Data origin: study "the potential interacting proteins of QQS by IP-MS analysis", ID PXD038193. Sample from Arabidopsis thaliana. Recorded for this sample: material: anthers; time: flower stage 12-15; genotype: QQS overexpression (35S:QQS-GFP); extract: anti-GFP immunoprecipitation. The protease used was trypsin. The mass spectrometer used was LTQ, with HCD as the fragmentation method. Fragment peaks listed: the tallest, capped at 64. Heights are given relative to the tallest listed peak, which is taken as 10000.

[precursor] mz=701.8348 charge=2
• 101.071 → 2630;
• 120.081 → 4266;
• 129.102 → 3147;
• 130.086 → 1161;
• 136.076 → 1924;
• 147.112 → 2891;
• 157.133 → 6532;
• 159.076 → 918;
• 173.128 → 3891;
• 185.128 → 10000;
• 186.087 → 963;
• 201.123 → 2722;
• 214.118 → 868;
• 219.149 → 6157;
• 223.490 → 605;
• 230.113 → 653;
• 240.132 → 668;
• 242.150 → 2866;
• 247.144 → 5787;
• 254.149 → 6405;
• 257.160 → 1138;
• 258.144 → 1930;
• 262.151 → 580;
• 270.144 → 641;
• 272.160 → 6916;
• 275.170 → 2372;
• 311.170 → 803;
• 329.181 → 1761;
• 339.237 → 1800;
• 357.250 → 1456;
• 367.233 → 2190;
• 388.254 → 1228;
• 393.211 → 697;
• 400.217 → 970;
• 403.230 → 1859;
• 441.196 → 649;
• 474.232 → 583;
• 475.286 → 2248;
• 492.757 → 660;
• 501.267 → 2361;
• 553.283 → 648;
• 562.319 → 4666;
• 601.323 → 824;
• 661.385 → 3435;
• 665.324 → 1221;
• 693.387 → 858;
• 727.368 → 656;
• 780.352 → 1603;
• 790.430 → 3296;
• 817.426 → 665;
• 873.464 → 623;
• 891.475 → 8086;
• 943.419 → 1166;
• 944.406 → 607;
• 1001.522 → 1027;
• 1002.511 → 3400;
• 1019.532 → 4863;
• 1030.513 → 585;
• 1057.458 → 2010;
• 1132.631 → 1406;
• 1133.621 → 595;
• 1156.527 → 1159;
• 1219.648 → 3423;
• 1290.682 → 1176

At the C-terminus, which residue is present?
Lysine, symbol K.

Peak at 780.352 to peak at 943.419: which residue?
The gap equals 163.067 and corresponds to tyrosine (Y), which has a residue mass of 163.063.

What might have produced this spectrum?
VFVNYDFDGAQK [high, 99%]

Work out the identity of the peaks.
{"101.071": "imm Q", "120.081": "imm F", "129.102": "y_1-H2O", "130.086": "y_1-NH3", "136.076": "imm Y", "147.112": "y_1", "219.149": "a_2", "247.144": "b_2", "257.160": "y_2-H2O", "258.144": "y_2-NH3", "275.170": "y_2", "329.181": "y_3-NH3", "403.230": "y_4", "665.324": "y_6", "780.352": "y_7", "943.419": "y_8", "1057.458": "b_9", "1156.527": "y_10"}

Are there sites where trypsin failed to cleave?
Count: 0.

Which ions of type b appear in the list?
b2 and b9.